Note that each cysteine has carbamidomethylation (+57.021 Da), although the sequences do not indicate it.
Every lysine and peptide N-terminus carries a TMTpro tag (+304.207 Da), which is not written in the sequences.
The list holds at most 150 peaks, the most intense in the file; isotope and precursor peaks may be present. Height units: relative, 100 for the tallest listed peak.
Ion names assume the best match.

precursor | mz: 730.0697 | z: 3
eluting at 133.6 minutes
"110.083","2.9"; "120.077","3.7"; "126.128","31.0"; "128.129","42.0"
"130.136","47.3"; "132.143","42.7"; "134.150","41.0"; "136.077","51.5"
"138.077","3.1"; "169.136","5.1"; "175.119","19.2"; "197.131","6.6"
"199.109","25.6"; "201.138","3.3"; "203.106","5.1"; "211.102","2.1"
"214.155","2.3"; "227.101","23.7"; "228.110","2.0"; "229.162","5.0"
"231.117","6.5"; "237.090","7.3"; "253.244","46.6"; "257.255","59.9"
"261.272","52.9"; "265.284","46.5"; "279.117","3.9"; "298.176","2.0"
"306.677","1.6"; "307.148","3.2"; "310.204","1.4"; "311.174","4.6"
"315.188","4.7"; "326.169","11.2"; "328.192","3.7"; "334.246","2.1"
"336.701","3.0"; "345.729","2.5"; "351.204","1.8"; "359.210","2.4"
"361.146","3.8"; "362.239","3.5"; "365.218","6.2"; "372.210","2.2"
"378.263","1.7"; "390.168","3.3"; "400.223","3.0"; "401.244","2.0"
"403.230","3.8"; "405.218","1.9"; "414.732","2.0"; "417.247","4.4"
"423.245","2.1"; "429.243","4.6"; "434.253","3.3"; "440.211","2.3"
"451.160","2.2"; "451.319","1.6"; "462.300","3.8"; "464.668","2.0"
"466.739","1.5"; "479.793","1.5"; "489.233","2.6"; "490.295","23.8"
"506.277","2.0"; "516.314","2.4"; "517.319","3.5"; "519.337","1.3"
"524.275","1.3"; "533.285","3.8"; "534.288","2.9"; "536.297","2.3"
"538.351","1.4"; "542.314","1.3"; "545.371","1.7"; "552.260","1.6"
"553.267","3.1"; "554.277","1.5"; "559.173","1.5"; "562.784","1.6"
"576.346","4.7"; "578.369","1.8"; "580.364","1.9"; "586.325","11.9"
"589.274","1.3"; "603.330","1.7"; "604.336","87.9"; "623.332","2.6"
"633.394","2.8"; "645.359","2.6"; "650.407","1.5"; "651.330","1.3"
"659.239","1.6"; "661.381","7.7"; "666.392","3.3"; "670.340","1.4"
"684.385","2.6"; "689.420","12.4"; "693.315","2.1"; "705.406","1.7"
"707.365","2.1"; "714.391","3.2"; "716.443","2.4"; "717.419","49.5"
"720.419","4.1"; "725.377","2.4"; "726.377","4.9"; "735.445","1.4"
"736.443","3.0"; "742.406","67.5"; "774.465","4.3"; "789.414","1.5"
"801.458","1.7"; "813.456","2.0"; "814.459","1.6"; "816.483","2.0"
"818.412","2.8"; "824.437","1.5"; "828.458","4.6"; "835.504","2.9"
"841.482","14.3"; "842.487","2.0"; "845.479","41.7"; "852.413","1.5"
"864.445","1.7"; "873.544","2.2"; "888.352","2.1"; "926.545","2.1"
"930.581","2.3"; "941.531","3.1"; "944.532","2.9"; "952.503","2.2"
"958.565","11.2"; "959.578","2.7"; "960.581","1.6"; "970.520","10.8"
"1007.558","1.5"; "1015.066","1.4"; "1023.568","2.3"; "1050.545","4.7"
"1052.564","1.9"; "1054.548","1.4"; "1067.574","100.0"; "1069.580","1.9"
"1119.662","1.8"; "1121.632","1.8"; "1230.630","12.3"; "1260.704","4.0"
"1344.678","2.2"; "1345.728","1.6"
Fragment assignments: y9 = 1067.574, b3 = 604.336, y6 = 742.406, imm. Y = 136.077, b4 = 717.419, reporter = 130.136, reporter = 132.143, reporter = 128.129, b5 = 845.479, reporter = 134.150, reporter = 126.128, PE-CO internal = 199.109, b2 = 490.295, PE internal = 227.101, y1 = 175.119, y7 = 841.482, y10 = 1230.630, b3-H2O = 586.325, b6 = 958.565, PEV internal = 326.169, y8 = 970.520, a3 = 576.346, y9-NH3 = 1050.545, b5-NH3 = 828.458, y3 = 417.247, a2 = 462.300, b1 = 362.239, YPE internal = 390.168, b6-NH3 = 941.531, y3-NH3 = 400.223, YPEV internal = 489.233, y5 = 645.359, y6-NH3 = 725.377, y4 = 516.314, y8-H2O = 952.503, a1 = 334.246, y7 isotope = 842.487, b7 = 1121.632
Call: GQNIQLYPEVPEVLER
Reliability: almost certain
Modified residues: only the fixed ones; Chemical formula: C92[13C]7H159N23[15N]2O30; Intensity explained: 62%; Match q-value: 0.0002; Residues the ladder does not order: L14-E15

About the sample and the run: organism=Cricetulus griseus. Sample details: run type: fraction series; strain: CHO-K1 GS; material: cells; extract: tryptic peptides, high pH reversed-phase fraction; fraction: fraction 2. Peptides were produced with trypsin as the protease. Data acquired on timsTOF Pro.